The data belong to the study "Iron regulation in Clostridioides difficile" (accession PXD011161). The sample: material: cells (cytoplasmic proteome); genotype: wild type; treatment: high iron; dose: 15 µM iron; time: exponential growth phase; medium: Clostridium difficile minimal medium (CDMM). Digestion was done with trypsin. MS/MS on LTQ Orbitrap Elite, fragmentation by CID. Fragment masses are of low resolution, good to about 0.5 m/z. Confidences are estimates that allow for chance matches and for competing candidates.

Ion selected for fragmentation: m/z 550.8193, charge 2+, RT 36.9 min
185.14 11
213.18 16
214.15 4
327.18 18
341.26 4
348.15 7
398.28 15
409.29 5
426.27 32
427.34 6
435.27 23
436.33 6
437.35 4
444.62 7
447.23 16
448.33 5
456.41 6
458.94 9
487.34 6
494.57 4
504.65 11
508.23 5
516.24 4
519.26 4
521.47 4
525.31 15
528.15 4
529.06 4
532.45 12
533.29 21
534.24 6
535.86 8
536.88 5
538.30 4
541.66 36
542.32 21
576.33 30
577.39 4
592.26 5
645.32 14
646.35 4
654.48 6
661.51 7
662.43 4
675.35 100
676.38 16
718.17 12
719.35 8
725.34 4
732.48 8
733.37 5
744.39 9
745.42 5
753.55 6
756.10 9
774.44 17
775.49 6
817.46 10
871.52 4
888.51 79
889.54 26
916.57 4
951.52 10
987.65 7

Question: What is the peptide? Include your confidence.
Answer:
1. IVNVVEVNSK, 99%

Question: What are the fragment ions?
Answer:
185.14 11 a2
213.18 16 b2
214.15 4 ?
327.18 18 b3
341.26 4 ?
348.15 7 y3
398.28 15 a4
409.29 5 b4-NH3
426.27 32 b4
427.34 6 b4 iso1
435.27 23 ?
436.33 6 ?
437.35 4 ?
444.62 7 ?
447.23 16 y4
448.33 5 y4 iso1
456.41 6 ?
458.94 9 ?
487.34 6 ?
494.57 4 ?
504.65 11 ?
508.23 5 b5-NH3
516.24 4 ?
519.26 4 ?
521.47 4 ?
525.31 15 b5
528.15 4 ?
529.06 4 ?
532.45 12 ?
533.29 21 ?
534.24 6 ?
535.86 8 ?
536.88 5 ?
538.30 4 ?
541.66 36 p-H2O++
542.32 21 ?
576.33 30 y5
577.39 4 y5 iso1
592.26 5 ?
645.32 14 ?
646.35 4 ?
654.48 6 b6
661.51 7 ?
662.43 4 ?
675.35 100 y6
676.38 16 y6 iso1
718.17 12 ?
719.35 8 ?
725.34 4 ?
732.48 8 ?
733.37 5 ?
744.39 9 ?
745.42 5 ?
753.55 6 b7
756.10 9 ?
774.44 17 y7
775.49 6 y7 iso1
817.46 10 ?
871.52 4 y8-NH3
888.51 79 y8
889.54 26 y8 iso1
916.57 4 ?
951.52 10 ?
987.65 7 y9

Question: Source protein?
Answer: Cellulose synthase catalytic subunit (bcsA, A0AB74Q8L6), residues 581 to 590 (not unique: other genes encoding it, 2).

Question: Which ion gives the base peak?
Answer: The annotation at m/z 675.35 is y6, which stands for the last 6 residues (VEVNSK), charge 1+.

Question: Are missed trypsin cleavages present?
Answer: It has none.